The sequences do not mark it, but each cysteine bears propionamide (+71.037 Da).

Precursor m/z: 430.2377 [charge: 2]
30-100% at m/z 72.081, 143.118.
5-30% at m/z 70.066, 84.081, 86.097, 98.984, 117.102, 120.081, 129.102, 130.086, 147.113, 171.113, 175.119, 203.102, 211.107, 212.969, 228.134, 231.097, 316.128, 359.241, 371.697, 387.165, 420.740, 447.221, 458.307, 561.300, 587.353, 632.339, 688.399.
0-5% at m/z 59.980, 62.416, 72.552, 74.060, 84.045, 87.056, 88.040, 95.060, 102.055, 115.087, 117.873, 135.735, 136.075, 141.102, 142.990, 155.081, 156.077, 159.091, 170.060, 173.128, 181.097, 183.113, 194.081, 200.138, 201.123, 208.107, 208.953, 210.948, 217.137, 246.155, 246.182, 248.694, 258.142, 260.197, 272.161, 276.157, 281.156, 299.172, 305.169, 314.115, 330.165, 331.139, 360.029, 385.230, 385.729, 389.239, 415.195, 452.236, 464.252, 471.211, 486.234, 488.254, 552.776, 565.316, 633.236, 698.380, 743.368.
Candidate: VQAPW[Dioxidation]VK
Est. probability: 90%
Close rivals: n/a
Modifications: dioxidation on W5; Precursor mass error: +1.0 ppm; Bonds covered: 5 of 6; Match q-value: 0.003; Organism: Bos taurus; Order not fixed by the main ion series: V1-Q2
Fragment assignments:
72.081: Imm-V
228.134: b2
632.339: y5
561.300: y4
147.113: y1
211.107: b2-17
129.102: y1-18
84.081: Imm-K-17
70.066: Imm-P
130.086: y1-17
447.221: y3-17
387.165: int(APW[Dioxidation])
281.156: y4^2
84.045: Imm-Q-17
486.234: int(APW[Dioxidation]V)
743.368: y6-17
299.172: b3
415.195: int(PW[Dioxidation]V)
200.138: a2
246.182: y2
464.252: y3
159.091: Imm-W

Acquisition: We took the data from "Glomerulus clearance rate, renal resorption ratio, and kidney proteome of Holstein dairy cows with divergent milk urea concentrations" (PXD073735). Sample species: Bos taurus. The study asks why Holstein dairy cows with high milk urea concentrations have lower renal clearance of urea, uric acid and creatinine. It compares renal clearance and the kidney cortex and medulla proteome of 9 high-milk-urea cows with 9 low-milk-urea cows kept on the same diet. Recorded for this sample: strain: German Holstein; material: kidney cortex and medulla; medium: total mixed ration, 15% crude protein. Proteins were digested with trypsin. Tandem mass spectra were obtained on Q Exactive HF.